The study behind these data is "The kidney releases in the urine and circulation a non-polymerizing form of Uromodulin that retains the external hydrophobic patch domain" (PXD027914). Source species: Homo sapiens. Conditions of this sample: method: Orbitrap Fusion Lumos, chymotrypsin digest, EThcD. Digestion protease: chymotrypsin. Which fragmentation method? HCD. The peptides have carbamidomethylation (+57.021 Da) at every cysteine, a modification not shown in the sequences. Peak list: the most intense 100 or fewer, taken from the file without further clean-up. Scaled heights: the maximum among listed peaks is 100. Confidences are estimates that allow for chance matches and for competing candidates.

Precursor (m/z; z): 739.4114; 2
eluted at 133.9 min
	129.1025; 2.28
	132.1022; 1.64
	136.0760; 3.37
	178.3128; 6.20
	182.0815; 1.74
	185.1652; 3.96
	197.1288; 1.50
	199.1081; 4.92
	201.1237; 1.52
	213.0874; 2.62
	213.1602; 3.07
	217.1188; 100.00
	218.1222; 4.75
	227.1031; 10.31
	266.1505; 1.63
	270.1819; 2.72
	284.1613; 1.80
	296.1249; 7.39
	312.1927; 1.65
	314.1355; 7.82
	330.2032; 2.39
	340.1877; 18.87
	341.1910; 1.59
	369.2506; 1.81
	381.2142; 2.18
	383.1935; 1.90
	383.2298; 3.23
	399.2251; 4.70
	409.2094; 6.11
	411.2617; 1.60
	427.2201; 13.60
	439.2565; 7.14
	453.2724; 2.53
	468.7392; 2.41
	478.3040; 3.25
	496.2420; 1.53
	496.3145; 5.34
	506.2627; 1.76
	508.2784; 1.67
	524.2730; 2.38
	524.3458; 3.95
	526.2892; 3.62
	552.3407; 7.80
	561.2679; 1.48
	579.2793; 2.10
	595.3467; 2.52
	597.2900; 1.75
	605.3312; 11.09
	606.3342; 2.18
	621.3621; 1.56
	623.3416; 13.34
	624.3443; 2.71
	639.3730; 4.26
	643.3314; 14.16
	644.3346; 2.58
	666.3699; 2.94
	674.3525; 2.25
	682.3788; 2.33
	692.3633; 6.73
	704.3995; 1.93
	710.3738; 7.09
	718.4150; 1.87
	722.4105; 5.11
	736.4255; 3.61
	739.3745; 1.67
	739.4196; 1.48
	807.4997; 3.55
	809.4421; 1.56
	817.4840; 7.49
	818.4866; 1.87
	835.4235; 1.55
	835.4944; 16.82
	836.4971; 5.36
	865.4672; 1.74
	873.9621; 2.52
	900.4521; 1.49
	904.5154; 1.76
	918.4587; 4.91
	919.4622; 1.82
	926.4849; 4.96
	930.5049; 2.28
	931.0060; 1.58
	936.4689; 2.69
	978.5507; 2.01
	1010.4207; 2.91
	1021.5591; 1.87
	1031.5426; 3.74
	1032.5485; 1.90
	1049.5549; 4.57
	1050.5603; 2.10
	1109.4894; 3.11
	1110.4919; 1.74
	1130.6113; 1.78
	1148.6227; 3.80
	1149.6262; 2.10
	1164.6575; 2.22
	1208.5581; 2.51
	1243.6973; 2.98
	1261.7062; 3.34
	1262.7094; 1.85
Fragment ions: 217.1188 -> y2; 340.1877 -> internal LPE; 835.4944 -> b8; 643.3314 -> y6; 427.2201 -> internal ELPS; 623.3416 -> internal PELPSV; 227.1031 -> internal PE; 314.1355 -> internal PDT; 552.3407 -> b5; 817.4840 -> b8-H2O; 296.1249 -> internal PDT-H2O; 439.2565 -> b4; 836.4971 -> b8 isotope; 926.4849 -> y9; 199.1081 -> y2-H2O; 218.1222 -> y2 isotope; 185.1652 -> a2; 524.3458 -> a5; 1148.6227 -> b11; 736.4255 -> b7; 807.4997 -> a8; 1261.7062 -> b12; 213.1602 -> b2; 1243.6973 -> b12-H2O; 624.3443 -> internal PELPSV isotope; 213.0874 -> internal PD; 644.3346 -> y6 isotope; 453.2724 -> internal LPEL; 330.2032 -> y3; 524.2730 -> internal PELPS; 381.2142 -> internal PSVP; 1149.6262 -> b11 isotope; 818.4866 -> b8-H2O isotope; 1021.5591 -> y10-H2O; 718.4150 -> b7-H2O; 1262.7094 -> b12 isotope; 284.1613 -> internal PSV; 1130.6113 -> b11-H2O; 597.2900 -> internal PSVPDT; 312.1927 -> y3-H2O; 266.1505 -> internal PSV-H2O; 411.2617 -> a4; 341.1910 -> internal LPE isotope; 496.2420 -> internal PSVPD; 197.1288 -> internal VP
Best hit: VLPELPSVPDTLPT 0.98
Elemental formula: C68H112N14O22
Theoretical neutral mass: 1476.8076 Da
Precursor mass error: +0.5 ppm
Share of listed intensity explained: 66%
Bond coverage: 7 of 13
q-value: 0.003
Protein: IST1 homolog (IST1, P53990)
Species: Homo sapiens
Neutral mass: 1476.808 Da
Termini: one end was not made by the enzyme
Stretches of unproven order: V1-L2, P3-E4, P6-S7, P9-T11, P13-T14